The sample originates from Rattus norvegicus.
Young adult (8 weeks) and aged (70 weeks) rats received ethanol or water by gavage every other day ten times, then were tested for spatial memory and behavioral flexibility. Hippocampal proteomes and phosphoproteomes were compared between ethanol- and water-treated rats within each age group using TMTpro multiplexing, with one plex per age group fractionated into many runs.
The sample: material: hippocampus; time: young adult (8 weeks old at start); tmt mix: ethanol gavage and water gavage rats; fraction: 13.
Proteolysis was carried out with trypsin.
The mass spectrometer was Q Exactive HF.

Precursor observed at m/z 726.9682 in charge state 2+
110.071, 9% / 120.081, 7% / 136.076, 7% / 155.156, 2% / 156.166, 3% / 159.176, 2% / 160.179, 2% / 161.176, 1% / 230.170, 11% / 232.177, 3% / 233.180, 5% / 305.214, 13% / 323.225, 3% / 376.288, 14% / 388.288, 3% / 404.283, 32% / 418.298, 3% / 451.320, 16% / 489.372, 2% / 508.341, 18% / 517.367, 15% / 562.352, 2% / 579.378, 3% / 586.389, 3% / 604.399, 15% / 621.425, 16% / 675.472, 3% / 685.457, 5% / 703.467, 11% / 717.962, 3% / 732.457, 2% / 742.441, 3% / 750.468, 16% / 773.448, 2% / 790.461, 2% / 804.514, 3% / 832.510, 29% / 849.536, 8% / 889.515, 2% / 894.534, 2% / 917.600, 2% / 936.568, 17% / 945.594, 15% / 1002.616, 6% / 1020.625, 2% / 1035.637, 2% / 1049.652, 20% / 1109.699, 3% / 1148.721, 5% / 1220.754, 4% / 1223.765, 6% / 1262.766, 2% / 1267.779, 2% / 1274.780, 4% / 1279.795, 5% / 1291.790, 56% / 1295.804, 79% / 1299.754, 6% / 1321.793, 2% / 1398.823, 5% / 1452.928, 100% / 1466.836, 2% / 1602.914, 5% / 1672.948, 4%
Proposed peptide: [TMTpro]-VLSVELGK[TMTpro]
ID confidence: very strong
Not ruled out: none
Modifications: a TMTpro tag on the N-terminus and a TMTpro tag on K8; Precursor error: +0.7 ppm; Matched intensity: 59%; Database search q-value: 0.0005; Species: Rattus norvegicus; Residues the ladder does not order: none
Ion assignments:
| m/z | ion |
|---|---|
| 305.21 | intact tag |
| 376.29 | a1 |
| 404.28 | b1 |
| 451.32 | y1 |
| 489.37 | a2 |
| 508.34 | y2 |
| 517.37 | b2 |
| 586.39 | b3-H2O |
| 604.40 | b3 |
| 621.43 | y3 |
| 675.47 | a4 |
| 685.46 | b4-H2O |
| 703.47 | b4 |
| 717.96 | precursor-H2O++ |
| 732.46 | y4-H2O |
| 750.47 | y4 |
| 804.51 | a5 |
| 832.51 | b5 |
| 849.54 | y5 |
| 917.60 | a6 |
| 936.57 | y6 |
| 945.59 | b6 |
| 1002.62 | b7 |
| 1049.65 | y7 |
| 1452.93 | precursor |